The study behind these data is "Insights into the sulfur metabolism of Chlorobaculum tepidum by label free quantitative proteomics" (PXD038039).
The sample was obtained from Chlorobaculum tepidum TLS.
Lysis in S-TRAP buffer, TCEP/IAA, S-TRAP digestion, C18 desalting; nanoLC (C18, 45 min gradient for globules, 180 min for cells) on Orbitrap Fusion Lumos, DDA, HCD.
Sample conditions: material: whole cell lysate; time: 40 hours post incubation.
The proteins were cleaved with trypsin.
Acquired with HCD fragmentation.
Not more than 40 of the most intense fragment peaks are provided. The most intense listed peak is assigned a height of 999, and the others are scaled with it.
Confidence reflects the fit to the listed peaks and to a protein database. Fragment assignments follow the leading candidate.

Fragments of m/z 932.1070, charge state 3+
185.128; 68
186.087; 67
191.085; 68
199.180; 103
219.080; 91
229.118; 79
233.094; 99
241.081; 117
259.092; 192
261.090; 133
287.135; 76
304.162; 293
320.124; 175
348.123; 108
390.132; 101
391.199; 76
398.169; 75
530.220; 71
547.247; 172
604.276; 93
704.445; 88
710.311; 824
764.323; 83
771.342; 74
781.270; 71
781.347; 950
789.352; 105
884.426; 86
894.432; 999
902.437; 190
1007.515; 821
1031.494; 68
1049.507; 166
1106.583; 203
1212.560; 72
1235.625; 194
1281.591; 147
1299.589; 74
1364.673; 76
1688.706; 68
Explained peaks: 185.128 -> IA internal, 186.087 -> GQ internal, 191.085 -> SM-CO internal, 219.080 -> SM internal, 229.118 -> EV internal, 233.094 -> ME-CO internal, 241.081 -> EE-H2O internal, 259.092 -> EE internal, 261.090 -> ME internal, 287.135 -> y2-NH3, 304.162 -> y2, 320.124 -> b3, 348.123 -> SME internal, 390.132 -> MEE internal, 398.169 -> FYS internal, 530.220 -> y4-NH3, 547.247 -> y4, 604.276 -> b6, 710.311 -> y5, 764.323 -> y6-NH3, 771.342 -> b8-H2O, 781.347 -> y6, 789.352 -> b8, 884.426 -> b9-H2O, 894.432 -> y7, 902.437 -> b9, 1007.515 -> y8, 1031.494 -> b10-H2O, 1049.507 -> b10, 1106.583 -> y9, 1212.560 -> b11, 1235.625 -> y10, 1281.591 -> b12-H2O, 1299.589 -> b12, 1364.673 -> y11
Peptide call: FGDVGQGQLFYSMEEVIIAYNEER
How sure: 0.99
Runners-up: nothing close
PTMs: none | Formula: C125H184N30O41S | Calculated mass: 2793.2956 Da | Mass error: +1.3 ppm | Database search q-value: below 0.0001 | Protein's organism: Chlorobaculum tepidum | Order not fixed by the main ion series: F1-D3, V4-Q6, G7-Q8, N21-E22, E23-R24